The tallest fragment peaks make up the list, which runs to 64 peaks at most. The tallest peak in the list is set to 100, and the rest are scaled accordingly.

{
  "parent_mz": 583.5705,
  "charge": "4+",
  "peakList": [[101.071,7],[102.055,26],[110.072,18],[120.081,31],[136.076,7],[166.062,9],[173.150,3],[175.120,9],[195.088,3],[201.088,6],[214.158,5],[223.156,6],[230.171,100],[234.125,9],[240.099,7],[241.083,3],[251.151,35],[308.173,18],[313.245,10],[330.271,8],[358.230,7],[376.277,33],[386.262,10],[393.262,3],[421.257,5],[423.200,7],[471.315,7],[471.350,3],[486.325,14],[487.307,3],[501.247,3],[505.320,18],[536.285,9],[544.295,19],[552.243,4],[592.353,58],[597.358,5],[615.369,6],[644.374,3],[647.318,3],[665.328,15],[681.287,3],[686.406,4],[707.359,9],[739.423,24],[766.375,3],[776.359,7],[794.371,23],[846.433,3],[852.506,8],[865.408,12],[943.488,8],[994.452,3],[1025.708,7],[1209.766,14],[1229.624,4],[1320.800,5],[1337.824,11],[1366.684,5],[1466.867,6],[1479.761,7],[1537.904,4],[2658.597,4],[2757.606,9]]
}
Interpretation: LHGLDEEAEQK[TMT6plex]LFSEK[TMT6plex] (confidence 99%)
Precursor mass error: +0.2 ppm | Explained intensity: 76% | Backbone bonds with an ion: 14 of 15 | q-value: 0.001 | Protein: DNA replication licensing factor MCM4 (MCM4, P33991) | Position in protein: 429-444 | Neutral mass: 2330.253 Da | Residues the ladder does not order: L1-H2
Annotated peaks: 101.071 = Imm-Q, 102.055 = Imm-E, 110.072 = Imm-H, 120.081 = Imm-F, 195.088 = internal-HG, 201.088 = internal-EA, 223.156 = a2, 230.171 = whole tag, 251.151 = b2, 308.173 = b3, 376.277 = y1, 393.262 = a4, 421.257 = b4, 423.200 = internal-HGLD, 471.350 = internal-K[TMT6plex]L, 486.325 = internal-QK[TMT6plex], 487.307 = y2-H2O, 505.320 = y2, 536.285 = b5, 592.353 = y3, 597.358 = internal-EQK[TMT6plex]-H2O, 615.369 = internal-EQK[TMT6plex], 647.318 = b6-H2O, 665.328 = b6, 686.406 = internal-AEQK[TMT6plex], 739.423 = y4, 766.375 = a7, 776.359 = b7-H2O, 794.371 = b7, 852.506 = y5, 865.408 = b8, 994.452 = b9, 1209.766 = y6, 1320.800 = y7-NH3, 1337.824 = y7, 1466.867 = y8, 1479.761 = b11, 1537.904 = y9

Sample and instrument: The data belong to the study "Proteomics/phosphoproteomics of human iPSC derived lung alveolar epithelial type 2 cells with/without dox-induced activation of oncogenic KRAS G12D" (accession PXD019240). Material from Homo sapiens was analysed. The sample: strain: iPSC line with NKX2-1 GFP and SFTPC tdTomato reporters; material: iPSC-derived alveolar epithelial type 2 cells; genotype: doxycycline-inducible KRAS G12D in AAVS1; extract: whole proteome; tmt mix: doxycycline vs vehicle. Protein digestion was performed with trypsin. Instrument = Q Exactive HF-X. Fragment peaks have been charge-reduced to 1+ wherever their charge could be determined.